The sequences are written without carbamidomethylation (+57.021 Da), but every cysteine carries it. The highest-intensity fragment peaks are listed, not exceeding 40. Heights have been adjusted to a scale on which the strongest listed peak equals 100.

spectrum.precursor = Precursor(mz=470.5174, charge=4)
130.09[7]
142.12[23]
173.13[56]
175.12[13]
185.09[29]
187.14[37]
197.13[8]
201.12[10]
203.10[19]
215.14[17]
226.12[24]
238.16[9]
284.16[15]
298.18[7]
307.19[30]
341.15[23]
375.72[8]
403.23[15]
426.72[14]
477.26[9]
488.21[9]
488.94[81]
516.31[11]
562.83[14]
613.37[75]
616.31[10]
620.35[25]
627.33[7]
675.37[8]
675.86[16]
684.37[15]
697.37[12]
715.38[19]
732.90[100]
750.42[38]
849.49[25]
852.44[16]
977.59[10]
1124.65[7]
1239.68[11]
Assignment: ITTVPENFKVHPLVER
Reliability: 99%
Mods: none; Calculated mass: 1878.0363 Da; Matched intensity: 80%; Bonds covered: 11 of 15; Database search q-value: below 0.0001; Measured neutral mass: 1878.040 Da; Stretches of unproven order: I1-T2, T3-V4, E6-N7, V14-E15
Ions assigned: 173.13 = internal TV-CO; 175.12 = y1+; 185.09 = internal TT-H2O; 187.14 = a2+; 197.13 = b2-H2O+; 201.12 = internal TV; 203.10 = internal TT; 215.14 = b2+; 298.18 = b3-H2O+; 307.19 = y5++; 341.15 = internal PEN; 375.72 = y6++; 403.23 = y3+; 488.21 = internal PENF; 488.94 = y12+++; 516.31 = y4+; 562.83 = y9++; 613.37 = y5+; 616.31 = internal PENFK; 675.37 = y11-H2O++; 675.86 = y11-NH3++; 684.37 = y11++; 715.38 = internal PENFKV; 732.90 = y12++; 750.42 = y6+; 849.49 = y7+; 977.59 = y8+; 1124.65 = y9+

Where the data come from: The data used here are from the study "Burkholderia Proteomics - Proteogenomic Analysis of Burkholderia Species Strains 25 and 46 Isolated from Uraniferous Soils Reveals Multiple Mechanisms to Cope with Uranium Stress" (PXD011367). The sample was obtained from Burkholderia sp. H5.7(2011). Sample details: strain: SRS-46; genome: SAMN08567954; material: cells; treatment: uranyl nitrate; dose: 1000 µM uranium; time: 1 day; medium: 4 M medium with 0.04% yeast extract. Protease: trypsin. Acquired on Q Exactive.